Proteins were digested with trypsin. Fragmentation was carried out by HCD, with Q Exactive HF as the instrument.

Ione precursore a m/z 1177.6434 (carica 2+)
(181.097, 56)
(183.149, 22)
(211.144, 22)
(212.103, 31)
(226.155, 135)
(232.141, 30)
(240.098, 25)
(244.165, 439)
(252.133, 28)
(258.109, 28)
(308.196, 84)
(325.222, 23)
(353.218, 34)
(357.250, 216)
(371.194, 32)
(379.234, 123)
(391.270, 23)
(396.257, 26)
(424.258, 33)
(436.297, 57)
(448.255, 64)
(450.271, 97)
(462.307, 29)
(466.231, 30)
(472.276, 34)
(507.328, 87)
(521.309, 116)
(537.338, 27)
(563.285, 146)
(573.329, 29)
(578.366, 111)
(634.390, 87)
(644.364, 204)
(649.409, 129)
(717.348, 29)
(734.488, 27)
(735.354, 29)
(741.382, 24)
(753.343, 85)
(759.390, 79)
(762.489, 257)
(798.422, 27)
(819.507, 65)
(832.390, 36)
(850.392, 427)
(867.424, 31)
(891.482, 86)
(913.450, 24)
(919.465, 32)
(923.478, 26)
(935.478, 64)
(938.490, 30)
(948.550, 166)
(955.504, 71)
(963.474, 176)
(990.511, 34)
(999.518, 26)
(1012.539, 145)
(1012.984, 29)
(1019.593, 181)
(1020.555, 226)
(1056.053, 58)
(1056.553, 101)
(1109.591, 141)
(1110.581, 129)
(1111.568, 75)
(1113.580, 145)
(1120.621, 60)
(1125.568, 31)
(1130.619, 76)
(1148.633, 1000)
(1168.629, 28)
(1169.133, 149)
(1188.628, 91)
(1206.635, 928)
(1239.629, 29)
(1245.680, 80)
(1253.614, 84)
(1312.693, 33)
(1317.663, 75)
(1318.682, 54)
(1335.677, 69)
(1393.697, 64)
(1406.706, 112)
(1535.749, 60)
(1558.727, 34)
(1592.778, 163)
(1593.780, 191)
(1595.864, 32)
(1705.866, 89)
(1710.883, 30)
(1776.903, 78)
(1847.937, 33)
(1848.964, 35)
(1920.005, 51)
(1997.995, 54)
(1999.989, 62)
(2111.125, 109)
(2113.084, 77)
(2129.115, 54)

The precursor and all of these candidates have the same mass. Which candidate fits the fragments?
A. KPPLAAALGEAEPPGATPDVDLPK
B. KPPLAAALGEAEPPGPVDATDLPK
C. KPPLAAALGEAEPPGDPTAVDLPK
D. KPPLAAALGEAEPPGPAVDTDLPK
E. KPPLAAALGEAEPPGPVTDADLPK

Option B. The matched b and y ions number 31 for A, 37 for B, 31 for C, 33 for D and 33 for E.

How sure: very likely, 90%
Identified fragments: y2 (244.17), y3 (357.25), y4 (472.28), y5 (573.33), y6 (644.36), y7 (759.39), y9 (955.50), y10 (1012.54), y11 (1109.59), y12 (1206.64), y13 (1335.68), y14 (1406.71), y15 (1535.75), y16 (1592.78), y17 (1705.87), y18 (1776.90), y19 (1847.94), y22 (2129.12), y23++ (1113.58), b2 (226.16), b4 (436.30), b5 (507.33), b6 (578.37), b7 (649.41), b8 (762.49), b9 (819.51), b10 (948.55), b11 (1019.59), b12 (1148.63), b13 (1245.68), b17 (1595.86), b18 (1710.88), b19++ (891.48), b21 (1998.00), b21++ (999.52), b22 (2111.13), b22++ (1056.05), y7-H2O (741.38), y9-NH3 (938.49), y12-H2O (1188.63), y13-H2O (1317.66), y22-NH3++ (1056.55), b12-H2O (1130.62), b21-H2O++ (990.51), a8 (734.49), p-H2O++ (1168.63), p-NH3++ (1169.13), internal PL-CO (183.15), internal PL (211.14), internal GEA-H2O (240.10), internal PPG (252.13), internal GEA (258.11), internal PPL (308.20), internal PLAA (353.22), internal ALGE (371.19), internal PPLA (379.23), internal PLAAA (424.26), internal PPGPV (448.26), internal PPLAA (450.27), internal PGPVD (466.23), internal PPLAAA (521.31), internal PLAAAL (537.34), internal PPGPVD (563.29), y16 M+1 (1593.78)